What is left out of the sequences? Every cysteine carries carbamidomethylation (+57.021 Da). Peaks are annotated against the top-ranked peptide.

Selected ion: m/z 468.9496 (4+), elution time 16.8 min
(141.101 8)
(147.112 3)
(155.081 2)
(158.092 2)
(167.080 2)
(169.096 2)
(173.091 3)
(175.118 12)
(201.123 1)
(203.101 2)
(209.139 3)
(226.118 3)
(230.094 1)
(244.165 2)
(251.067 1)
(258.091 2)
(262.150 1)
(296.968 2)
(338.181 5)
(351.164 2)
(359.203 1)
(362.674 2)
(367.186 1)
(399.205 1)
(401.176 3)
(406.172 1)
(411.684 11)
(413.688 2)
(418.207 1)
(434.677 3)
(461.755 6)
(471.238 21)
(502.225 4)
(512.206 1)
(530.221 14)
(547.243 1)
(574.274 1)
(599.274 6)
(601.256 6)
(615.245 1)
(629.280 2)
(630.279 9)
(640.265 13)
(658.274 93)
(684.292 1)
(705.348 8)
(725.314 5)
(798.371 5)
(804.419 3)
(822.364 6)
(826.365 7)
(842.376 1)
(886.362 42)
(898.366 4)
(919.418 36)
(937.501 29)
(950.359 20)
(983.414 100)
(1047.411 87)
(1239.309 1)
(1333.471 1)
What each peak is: 175.118 is y(1) +R, 262.150 is y(2) +S, 399.205 is y(3) +H, 950.359 is y(7), 1047.411 is y(8) +P, 401.176 is b(3) +ERD, 530.221 is b(4) +E, 601.256 is b(5) +A, 658.274 is b(6) +G, 826.365 is b(8) +PA, 413.688 is b(8)(2+), 158.092 is y(1)-NH3, 629.280 is y(5)-CH4SO, 886.362 is y(7)-CH4SO, 983.414 is y(8)-CH4SO, 512.206 is b(4)-H2O, 640.265 is b(6)-H2O, 502.225 is b(10)-NH3(2+), 630.279 is a(6), 798.371 is a(8), 141.101 is int PA-CO, 155.081 is int GP, 169.096 is int PA, 226.118 is int AGP, 230.094 is int PC-CO, 258.091 is int PC
What it could be:
1. ERDEAGPAPPCM(+15.99)M(+15.99)HSR (0.99)
Theoretical neutral mass: 1871.7713 Da
Mass error: -1.1 ppm
Intensity explained: 71%
Bond coverage: 9 of 15
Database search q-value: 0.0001
Residues whose order the peaks leave open: E1-D3, P7-A8, P10-M13

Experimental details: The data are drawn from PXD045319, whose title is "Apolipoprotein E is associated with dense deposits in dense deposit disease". The origin of the sample is Homo sapiens. The study compares the glomerular proteome of two forms of C3 glomerulopathy, dense deposit disease and C3 glomerulonephritis, to explain why deposits appear dense only in dense deposit disease. Glomeruli were laser-microdissected from kidney biopsies of patient cases and controls and analysed by label-free LC-MS/MS. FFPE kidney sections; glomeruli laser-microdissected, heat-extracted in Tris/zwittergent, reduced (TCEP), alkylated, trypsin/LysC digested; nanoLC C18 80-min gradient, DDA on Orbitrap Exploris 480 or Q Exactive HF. Sample details: material: laser-microdissected glomeruli (FFPE kidney biopsy); clinical group: dense deposit disease. The proteins underwent trypsin digestion.